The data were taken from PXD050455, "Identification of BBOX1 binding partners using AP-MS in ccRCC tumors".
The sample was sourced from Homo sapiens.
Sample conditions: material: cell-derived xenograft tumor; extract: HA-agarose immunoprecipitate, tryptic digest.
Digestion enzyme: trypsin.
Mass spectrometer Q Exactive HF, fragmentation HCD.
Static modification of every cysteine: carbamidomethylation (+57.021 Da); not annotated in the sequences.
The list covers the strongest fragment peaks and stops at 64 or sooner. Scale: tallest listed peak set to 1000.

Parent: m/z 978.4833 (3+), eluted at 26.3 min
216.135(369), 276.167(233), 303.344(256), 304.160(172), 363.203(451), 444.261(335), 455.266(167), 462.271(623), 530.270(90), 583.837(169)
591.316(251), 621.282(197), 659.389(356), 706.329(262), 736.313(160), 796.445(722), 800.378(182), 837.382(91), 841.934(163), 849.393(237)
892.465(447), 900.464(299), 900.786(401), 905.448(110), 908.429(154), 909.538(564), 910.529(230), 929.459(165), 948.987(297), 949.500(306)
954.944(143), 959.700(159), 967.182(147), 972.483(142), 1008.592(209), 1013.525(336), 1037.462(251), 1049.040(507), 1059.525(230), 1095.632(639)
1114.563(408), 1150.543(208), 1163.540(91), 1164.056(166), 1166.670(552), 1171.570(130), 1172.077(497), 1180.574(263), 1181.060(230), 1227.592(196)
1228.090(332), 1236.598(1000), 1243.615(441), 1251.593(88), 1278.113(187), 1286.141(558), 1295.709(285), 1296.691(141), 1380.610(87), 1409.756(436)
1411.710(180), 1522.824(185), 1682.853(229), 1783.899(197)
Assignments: 304.16 = y2 +ER, 659.39 = y5 +NLK, 796.45 = y6 +H, 909.54 = y7 +L, 455.27 = y7²⁺, 1008.59 = y8 +V, 1095.63 = y9 +S, 1166.67 = y10 +A, 583.84 = y10²⁺, 1295.71 = y11 +E, 1409.76 = y12 +N, 1522.82 = y13 +L, 1682.85 = y14 +C, 841.93 = y14²⁺, 1783.90 = y15 +T, 892.47 = y15²⁺, 948.99 = y16²⁺ +L, 1013.53 = y17²⁺ +E, 1049.04 = y18²⁺ +A, 1114.56 = y19²⁺ +M, 1172.08 = y20²⁺ +D, 1236.60 = y21²⁺ +E, 1286.14 = y22²⁺ +V, 363.20 = b3 +FSK, 462.27 = b4 +V, 591.32 = b5 +E, 706.33 = b6 +D, 837.38 = b7 +M, 908.43 = b8 +A, 1037.46 = b9 +E, 1150.54 = b10 +L, 1251.59 = b11 +T, 1227.59 = y21-H2O²⁺, 1228.09 = y21-NH3²⁺, 444.26 = b4-H2O, 972.48 = parent-H2O³⁺, 216.14 = internal SK
Sequence: FSKVEDMAELTCLNEASVLHNLKER
Probability correct: 99%
Share of listed intensity explained: 70%
Protein match: Myosin-9 (MYH9, P35579)
Species: Homo sapiens
Precursor neutral mass: 2932.428 Da